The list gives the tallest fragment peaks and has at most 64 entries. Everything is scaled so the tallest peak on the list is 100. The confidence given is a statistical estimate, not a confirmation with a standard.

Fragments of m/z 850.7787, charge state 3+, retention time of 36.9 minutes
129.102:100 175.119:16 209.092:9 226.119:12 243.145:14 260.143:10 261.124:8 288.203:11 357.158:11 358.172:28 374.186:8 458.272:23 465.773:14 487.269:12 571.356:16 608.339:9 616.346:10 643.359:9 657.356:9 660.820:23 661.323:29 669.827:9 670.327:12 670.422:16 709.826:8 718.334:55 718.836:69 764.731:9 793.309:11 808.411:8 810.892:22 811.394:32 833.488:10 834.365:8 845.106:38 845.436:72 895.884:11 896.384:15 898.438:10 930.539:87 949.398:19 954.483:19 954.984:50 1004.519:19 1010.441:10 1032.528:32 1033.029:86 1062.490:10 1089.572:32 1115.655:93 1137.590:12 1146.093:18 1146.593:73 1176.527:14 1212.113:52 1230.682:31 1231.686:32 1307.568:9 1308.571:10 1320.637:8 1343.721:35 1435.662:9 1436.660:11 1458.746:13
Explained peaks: 175.119 -> y_1+, 260.143 -> b_2+, 357.158 -> b_3-NH3+, 374.186 -> b_3+, 458.272 -> y_4+, 465.773 -> y_8++, 487.269 -> b_4+, 571.356 -> y_5+, 643.359 -> b_6+, 657.356 -> internal PYVLPS, 660.820 -> b_12++, 661.323 -> b_12++ isotope, 670.422 -> y_6+, 709.826 -> b_13-NH3++, 718.334 -> b_13++, 718.836 -> b_13++ isotope, 810.892 -> b_15++, 811.394 -> b_15++ isotope, 833.488 -> y_7+, 845.106 -> parent-NH3+++, 845.436 -> parent-NH3+++ isotope, 930.539 -> y_8+, 954.483 -> y_17++, 1032.528 -> y_19++, 1115.655 -> y_10+, 1146.093 -> y_21++, 1230.682 -> y_11+, 1231.686 -> y_11+ isotope, 1320.637 -> b_12+, 1435.662 -> b_13+, 1436.660 -> b_13+ isotope
Best hit: KMNLGVGAYRDDN[+0.9840]GKPYVLPSVR
Reliability: firm, 99%
Alternatives: -
PTMs: deamidation on N13; Molecular formula: C112H180N32O34S; Calculated mass: 2549.3060 Da; Precursor error: +3.2 ppm; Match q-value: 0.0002; Precursor neutral mass: 2549.314 Da; Order not fixed by the main ion series: K1-M2, G5-V6, G7-D12, G14-K15, P20-V22

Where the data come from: The sample under study is from Homo sapiens. Experimental condition: material: right atrium biopsy; clinical group: mitral valve regurgitation; fraction: 5. Proteins were digested with trypsin. The instrument in this experiment was Q Exactive; ions were fragmented by HCD.